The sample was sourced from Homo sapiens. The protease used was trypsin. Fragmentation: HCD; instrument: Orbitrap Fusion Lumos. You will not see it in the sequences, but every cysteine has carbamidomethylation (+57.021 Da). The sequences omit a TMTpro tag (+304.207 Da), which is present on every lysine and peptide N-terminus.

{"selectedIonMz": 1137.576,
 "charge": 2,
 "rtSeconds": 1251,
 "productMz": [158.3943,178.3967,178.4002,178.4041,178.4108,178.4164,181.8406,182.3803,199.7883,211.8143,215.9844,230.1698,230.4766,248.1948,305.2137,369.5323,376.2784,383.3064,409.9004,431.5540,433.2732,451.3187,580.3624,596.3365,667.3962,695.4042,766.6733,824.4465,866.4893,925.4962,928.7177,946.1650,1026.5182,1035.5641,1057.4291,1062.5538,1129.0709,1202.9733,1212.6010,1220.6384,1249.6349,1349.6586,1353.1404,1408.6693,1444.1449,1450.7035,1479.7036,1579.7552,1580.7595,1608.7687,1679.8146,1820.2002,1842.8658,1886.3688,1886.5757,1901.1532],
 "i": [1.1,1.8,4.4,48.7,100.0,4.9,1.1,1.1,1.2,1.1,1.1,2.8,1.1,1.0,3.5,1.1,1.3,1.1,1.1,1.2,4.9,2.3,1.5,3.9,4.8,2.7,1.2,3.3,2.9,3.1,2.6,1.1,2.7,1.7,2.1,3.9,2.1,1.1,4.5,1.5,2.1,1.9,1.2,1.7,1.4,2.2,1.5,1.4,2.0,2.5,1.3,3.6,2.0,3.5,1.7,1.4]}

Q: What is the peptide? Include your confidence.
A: QYVETHWCAQSEK
Conf.: confident, 99%
Not ruled out: n/a

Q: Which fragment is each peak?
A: whole tag 305.2137; b1 433.2732; y1 451.3187; y2 580.3624; b2 596.3365; y3 667.3962; b3 695.4042; b4 824.4465; y5 866.4893; b5 925.4962; y6 1026.5182; b6 1062.5538; precursor-NH3^2 1129.0709; y7 1212.6010; y8 1349.6586; b8 1408.6693; y9 1450.7035; b9 1479.7036; y10 1579.7552; y10 13C 1580.7595

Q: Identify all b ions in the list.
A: b1, b2, b3, b4, b5, b6, b8 and b9.